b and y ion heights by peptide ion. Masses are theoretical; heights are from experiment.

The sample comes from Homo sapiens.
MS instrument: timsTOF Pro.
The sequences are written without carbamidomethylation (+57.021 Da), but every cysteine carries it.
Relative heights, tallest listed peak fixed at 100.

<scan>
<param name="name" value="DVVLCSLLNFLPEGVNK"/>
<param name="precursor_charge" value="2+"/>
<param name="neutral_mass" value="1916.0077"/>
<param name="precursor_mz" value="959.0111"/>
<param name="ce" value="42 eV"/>
<peak_mz>261.156 314.171 360.224 417.246 427.255 546.288 587.286 643.341 674.318 756.425 787.402 900.486 903.493 1014.529 1017.536 1130.620 1243.704 1274.681 1330.737 1490.767 1603.851</peak_mz>
<int>47 43 31 69 80 42 46 66 70 66 26 100 21 52 37 27 34 24 34 26 28</int>
<assignment>"y2+" "b3+" "y3+" "y4+" "b4+" "y5+" "b5+" "y6+" "b6+" "y7+" "b7+" "b8+" "y8+" "b9+" "y9+" "y10+" "y11+" "b11+" "y12+" "y13+" "y14+"</assignment>
</scan>

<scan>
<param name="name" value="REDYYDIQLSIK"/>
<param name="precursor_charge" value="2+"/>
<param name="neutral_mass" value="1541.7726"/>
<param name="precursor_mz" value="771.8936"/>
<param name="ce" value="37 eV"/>
<peak_mz>401.178 460.313 588.372 701.456 816.483 842.332 955.416 1083.474 1142.609 1196.558 1283.590 1396.674</peak_mz>
<int>100 79 36 44 43 58 52 42 28 16 15 46</int>
<assignment>"b3+" "y4+" "y5+" "y6+" "y7+" "b6+" "b7+" "b8+" "y9+" "b9+" "b10+" "b11+"</assignment>
</scan>

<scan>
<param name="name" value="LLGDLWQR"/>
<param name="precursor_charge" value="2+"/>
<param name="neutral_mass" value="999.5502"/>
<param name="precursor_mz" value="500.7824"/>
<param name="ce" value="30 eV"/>
<peak_mz>399.224 489.257 602.341 717.368 774.389 887.473</peak_mz>
<int>63 68 100 42 85 71</int>
<assignment>"b4+" "y3+" "y4+" "y5+" "y6+" "y7+"</assignment>
</scan>

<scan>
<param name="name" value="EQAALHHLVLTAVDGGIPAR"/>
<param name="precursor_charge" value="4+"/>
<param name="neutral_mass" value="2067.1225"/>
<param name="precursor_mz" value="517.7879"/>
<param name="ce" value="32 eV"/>
<peak_mz>246.156 329.146 343.185 450.738 500.272 556.814 650.326 685.363 692.391 787.385 870.499 956.516 999.537 1069.600</peak_mz>
<int>31 20 29 23 51 55 27 100 18 13 23 30 11 10</int>
<assignment>"y2+" "b3+" "y7++" "b8++" "b9++" "b10++" "b6+" "y7+" "b13++" "b7+" "y17++" "y10+" "b9+" "y11+"</assignment>
</scan>